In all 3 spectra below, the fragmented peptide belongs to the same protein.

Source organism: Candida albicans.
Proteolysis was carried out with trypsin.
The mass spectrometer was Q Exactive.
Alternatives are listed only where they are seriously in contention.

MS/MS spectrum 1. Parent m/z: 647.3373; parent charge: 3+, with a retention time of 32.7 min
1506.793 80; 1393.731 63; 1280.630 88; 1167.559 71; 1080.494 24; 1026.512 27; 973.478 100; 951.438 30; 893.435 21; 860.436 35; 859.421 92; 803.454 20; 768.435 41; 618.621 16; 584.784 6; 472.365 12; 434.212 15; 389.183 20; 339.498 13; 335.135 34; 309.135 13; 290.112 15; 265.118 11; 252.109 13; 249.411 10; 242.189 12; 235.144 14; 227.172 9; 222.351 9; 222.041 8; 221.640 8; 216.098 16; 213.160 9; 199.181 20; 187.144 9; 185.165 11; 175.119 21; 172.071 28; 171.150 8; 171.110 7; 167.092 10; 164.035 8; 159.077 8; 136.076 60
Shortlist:
  GNYVIIIGHNPDENKTR: 99%
What each peak is: 136.076 = imm Y; 172.071 = b2; 175.119 = y1; 185.165 = int VI-CO; 213.160 = int VI; 252.109 = int HN; 335.135 = b3; 434.212 = b4; 803.454 = y14^2+; 859.421 = y7; 973.478 = y8; 1167.559 = y10; 1280.630 = y11; 1393.731 = y12; 1506.793 = y13

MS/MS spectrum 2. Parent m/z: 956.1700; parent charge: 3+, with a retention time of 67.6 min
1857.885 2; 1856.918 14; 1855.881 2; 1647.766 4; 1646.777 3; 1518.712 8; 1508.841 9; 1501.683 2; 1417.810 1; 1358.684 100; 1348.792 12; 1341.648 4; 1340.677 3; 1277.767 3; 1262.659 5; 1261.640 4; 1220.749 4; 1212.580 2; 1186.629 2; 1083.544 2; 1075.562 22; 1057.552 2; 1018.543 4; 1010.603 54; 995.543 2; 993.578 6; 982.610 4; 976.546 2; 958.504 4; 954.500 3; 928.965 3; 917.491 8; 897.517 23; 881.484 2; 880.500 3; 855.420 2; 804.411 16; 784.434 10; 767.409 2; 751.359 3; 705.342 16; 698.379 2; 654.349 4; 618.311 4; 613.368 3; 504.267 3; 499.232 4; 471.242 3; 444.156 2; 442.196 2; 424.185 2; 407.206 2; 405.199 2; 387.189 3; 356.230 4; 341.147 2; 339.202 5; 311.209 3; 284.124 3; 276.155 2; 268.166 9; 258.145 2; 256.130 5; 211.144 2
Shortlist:
  KASLNVGNILPLGAC[+57.0215]PE[+57.0215]GTIVSNVEEK: 90%
What each peak is: 211.144 = int LP; 256.130 = int PE[+57.0215]-CO; 258.145 = y2-H2O; 268.166 = int PLG; 276.155 = y2; 284.124 = int PE[+57.0215]; 339.202 = int PLGA; 341.147 = int PE[+57.0215]G; 387.189 = y3-H2O; 405.199 = y3; 442.196 = int PE[+57.0215]GT; 444.156 = int C[+57.0215]PE[+57.0215]; 499.232 = int PLGAC[+57.0215]; 504.267 = y4; 613.368 = b6; 618.311 = y5; 654.349 = int PE[+57.0215]GTIV; 705.342 = y6; 767.409 = b8-NH3; 784.434 = b8; 804.411 = y7; 880.500 = b9-NH3; 897.517 = b9; 917.491 = y8; 928.965 = y17^2+; 982.610 = a10; 993.578 = b10-NH3; 1010.603 = b10; 1018.543 = y9; 1057.552 = y10-H2O; 1075.562 = y10; 1220.749 = b12; 1261.640 = y11; 1277.767 = b13; 1340.677 = y12-H2O; 1341.648 = y12-NH3; 1348.792 = b14; 1358.684 = y12; 1501.683 = y13-NH3; 1508.841 = b15; 1518.712 = y13; 1646.777 = y15; 1856.918 = y17

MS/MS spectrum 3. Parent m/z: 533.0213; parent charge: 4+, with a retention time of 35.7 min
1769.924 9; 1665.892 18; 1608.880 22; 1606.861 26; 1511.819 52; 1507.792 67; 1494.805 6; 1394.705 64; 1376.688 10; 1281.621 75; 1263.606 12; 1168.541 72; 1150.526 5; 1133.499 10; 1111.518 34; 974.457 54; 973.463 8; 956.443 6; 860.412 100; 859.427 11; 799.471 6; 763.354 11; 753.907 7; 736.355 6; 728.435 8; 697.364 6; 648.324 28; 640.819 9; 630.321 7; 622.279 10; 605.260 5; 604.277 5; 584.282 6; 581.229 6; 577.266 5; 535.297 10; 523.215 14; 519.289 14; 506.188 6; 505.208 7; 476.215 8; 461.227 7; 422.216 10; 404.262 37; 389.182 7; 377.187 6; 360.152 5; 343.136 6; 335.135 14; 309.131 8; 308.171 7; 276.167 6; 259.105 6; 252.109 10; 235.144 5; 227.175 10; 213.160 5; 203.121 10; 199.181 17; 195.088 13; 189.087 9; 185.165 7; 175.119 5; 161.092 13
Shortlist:
  TSGNYVIIIGHNPDEN[+0.9840]KTR: 99%
What each peak is: 161.092 = a2; 175.119 = y1; 185.165 = int VI-CO; 189.087 = b2; 195.088 = int GH; 199.181 = int II-CO; 213.160 = int VI; 227.175 = int II; 252.109 = int HN; 259.105 = int SGN; 276.167 = y2; 308.171 = int IGH; 309.131 = int GHN; 335.135 = int GNY; 360.152 = b4; 404.262 = y3; 422.216 = int IGHN; 505.208 = b5-H2O; 506.188 = b5-NH3; 519.289 = y4; 523.215 = b5; 604.277 = b6-H2O; 605.260 = b6-NH3; 622.279 = b6; 630.321 = y5-H2O; 763.354 = y6; 860.412 = y7; 956.443 = y8-H2O; 974.457 = y8; 1111.518 = y9; 1150.526 = y10-H2O; 1168.541 = y10; 1263.606 = y11-H2O; 1281.621 = y11; 1376.688 = y12-H2O; 1394.705 = y12; 1507.792 = y13; 1606.861 = y14; 1769.924 = y15

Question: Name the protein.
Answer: Large ribosomal subunit protein uL2 (RPL2, A0A1D8PF08).

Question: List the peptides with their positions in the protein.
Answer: KASLNVGNILPLGACPEGTIVSNVEEK (93-119), TSGNYVIIIGHNPDENKTR (129-147), GNYVIIIGHNPDENKTR (131-147).

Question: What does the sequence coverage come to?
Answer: Out of 254 residues, 46; that is 18%.